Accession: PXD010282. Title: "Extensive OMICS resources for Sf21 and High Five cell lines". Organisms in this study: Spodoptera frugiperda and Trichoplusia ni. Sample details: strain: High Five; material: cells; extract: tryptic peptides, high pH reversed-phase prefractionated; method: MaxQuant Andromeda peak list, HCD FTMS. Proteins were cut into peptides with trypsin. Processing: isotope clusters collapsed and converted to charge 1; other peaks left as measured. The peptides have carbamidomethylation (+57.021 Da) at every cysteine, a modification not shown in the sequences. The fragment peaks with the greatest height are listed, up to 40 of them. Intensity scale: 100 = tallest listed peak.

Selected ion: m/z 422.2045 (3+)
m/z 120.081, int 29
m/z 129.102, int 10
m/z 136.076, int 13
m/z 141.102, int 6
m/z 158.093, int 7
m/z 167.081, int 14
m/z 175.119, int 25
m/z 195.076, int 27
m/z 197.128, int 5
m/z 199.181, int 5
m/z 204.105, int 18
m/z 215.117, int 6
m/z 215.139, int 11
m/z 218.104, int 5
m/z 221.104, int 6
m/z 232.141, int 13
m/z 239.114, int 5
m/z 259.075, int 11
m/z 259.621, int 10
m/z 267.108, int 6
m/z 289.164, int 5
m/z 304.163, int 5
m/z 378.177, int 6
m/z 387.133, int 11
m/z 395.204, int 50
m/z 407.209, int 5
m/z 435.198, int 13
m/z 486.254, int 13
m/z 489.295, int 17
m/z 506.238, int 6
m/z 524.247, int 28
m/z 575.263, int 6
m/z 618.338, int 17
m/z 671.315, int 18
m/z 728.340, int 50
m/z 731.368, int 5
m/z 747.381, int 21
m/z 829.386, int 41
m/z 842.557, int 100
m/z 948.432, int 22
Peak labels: 747.38 y5 | 618.34 y4 | 489.30 y3 | 486.25 y7-H2O^2 | 259.08 b2-NH3 | 387.13 b3-H2O | 129.10 y1-H2O
Putative peptide: QM[Oxidation]ELEEWRK [strong, 90%]
Calculated mass: 1263.5918 Da
From protein: Ribosome biogenesis protein BMS1 homolog (LOC113500257, A0A7E5W8F9)
Protein positions: 1109-1117
Protein's organism: Trichoplusia ni
Precursor neutral mass: 1263.592 Da
Order not fixed by the main ion series: Q1-L4, W7-K9